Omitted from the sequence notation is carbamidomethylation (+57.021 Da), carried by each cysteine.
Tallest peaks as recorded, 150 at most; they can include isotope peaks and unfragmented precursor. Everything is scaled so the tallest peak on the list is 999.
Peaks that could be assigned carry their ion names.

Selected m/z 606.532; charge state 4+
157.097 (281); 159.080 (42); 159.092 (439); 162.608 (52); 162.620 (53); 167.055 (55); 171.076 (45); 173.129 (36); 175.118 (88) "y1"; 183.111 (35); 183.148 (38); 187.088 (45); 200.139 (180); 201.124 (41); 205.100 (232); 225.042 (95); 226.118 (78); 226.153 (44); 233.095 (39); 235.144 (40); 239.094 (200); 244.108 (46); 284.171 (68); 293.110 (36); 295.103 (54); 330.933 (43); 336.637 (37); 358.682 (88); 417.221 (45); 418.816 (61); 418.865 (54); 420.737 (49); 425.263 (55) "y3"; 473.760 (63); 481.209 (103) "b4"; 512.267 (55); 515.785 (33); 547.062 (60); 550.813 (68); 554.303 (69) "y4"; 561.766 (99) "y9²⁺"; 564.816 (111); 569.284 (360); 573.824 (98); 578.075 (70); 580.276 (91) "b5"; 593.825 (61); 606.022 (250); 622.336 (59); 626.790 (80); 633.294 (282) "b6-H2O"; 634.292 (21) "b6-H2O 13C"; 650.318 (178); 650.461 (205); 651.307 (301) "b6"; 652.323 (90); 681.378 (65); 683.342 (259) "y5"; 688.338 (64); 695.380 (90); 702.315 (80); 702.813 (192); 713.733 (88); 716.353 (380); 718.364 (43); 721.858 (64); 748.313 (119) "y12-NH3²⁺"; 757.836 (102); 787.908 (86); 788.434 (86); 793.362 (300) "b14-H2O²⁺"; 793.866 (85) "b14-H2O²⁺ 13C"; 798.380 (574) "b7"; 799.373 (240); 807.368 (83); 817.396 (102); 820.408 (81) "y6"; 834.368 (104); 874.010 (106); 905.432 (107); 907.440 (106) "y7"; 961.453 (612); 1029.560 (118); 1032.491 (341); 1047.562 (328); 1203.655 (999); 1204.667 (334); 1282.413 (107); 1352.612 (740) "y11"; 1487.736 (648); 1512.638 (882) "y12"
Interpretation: DDIHVAFICTENTSHEEHIR
Conf.: confident
Other possibilities: none
Modified residues: only the fixed ones; Calculated monoisotopic mass: 2422.0972 Da; Intensity explained: 30%; Cleavages seen: 13 of 19; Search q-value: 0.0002; Protein match: Biliverdin reductase A-like (LOC113113305, A0A6P6QQ07); Protein positions: 61-80; Neutral mass: 2422.099 Da
Another precursor seems to contribute: NIHRPVATGTVGWAGSTFGPMHK, charge 4, m/z 606.06; its peaks: y2 284.171, y4 512.267, y5 569.284, y6 716.353, y7 817.396, y9 961.453, y10 1032.491, b10 1047.562, b12 1203.655

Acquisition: Source species: Carassius carassius. Conditions of this sample: material: brain; extract: phosphopeptides (TiO2 enrichment). Protease: trypsin. Data acquired on Q Exactive.